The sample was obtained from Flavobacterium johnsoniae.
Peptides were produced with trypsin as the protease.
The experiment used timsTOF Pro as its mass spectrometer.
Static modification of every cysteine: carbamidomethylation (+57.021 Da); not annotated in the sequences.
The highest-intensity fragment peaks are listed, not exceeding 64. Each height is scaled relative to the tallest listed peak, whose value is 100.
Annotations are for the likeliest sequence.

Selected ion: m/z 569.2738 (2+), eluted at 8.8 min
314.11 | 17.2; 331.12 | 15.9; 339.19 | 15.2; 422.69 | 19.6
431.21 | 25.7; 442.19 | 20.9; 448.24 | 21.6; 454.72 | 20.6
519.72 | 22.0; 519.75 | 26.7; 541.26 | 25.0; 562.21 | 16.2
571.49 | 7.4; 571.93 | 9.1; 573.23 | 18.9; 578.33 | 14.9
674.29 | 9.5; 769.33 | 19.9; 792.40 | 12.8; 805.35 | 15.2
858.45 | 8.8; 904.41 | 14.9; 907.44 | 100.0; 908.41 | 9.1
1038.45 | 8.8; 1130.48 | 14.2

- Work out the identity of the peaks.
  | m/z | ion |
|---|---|
| 907.44 | y8 |
| 519.75 | y9^2+ |
| 431.21 | y4-17 |
| 448.24 | y4 |
| 562.21 | b5 |
| 339.19 | y6^2+ |
| 805.35 | b7 |
| 904.41 | b8 |
| 792.40 | y7 |

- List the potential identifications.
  {"VMDDTKDVSK": 0.99}

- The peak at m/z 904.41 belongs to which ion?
  m/z: 904.41 | Ion: b8 | Description: the first 8 residues (VMDDTKDV), charge 1+